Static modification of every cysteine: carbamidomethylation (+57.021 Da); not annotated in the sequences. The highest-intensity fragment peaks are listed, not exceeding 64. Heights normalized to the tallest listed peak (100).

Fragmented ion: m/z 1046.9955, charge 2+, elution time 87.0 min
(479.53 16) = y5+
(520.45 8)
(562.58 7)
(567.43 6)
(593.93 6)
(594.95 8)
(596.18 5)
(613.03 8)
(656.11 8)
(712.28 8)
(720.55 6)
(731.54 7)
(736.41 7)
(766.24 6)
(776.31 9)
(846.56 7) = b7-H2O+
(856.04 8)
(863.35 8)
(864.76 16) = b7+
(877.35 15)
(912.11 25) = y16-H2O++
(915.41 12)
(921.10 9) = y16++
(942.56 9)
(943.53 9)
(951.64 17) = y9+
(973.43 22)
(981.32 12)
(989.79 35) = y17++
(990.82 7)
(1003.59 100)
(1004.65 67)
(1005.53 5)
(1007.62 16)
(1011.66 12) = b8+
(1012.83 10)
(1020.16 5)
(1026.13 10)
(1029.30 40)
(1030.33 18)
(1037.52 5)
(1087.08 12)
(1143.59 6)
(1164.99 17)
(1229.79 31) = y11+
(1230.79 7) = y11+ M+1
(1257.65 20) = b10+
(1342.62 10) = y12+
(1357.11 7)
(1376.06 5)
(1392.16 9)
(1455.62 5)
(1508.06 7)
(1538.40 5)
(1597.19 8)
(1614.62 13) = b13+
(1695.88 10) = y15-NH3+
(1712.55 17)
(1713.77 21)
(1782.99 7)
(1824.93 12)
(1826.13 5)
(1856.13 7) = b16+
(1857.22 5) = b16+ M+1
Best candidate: DHQPCIIFMDEIDAIGGR(+6)
Match confidence: 99%
Chemical formula: C83[13C]6H139N25O29S2
Calculated monoisotopic mass: 2091.9813 Da
Matched intensity: 28%
Bond coverage: 9 of 17
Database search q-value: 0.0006
Neutral mass: 2091.976 Da
Order not shown by the fragments: Q3-I6, E11-D13, A14-G16, G17-R18

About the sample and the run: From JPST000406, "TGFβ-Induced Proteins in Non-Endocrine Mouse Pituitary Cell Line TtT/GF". The sample analysed here came from Mus musculus. Experimental condition: strain: TtT/GF; material: cultured cells; silac mix: vehicle (light) and SB431542 TGFβ receptor I inhibitor (heavy); fraction: fraction 2. Digestion of the proteins employed trypsin. Data were collected on LTQ Orbitrap. Expect fragment mass errors of up to 0.5 m/z.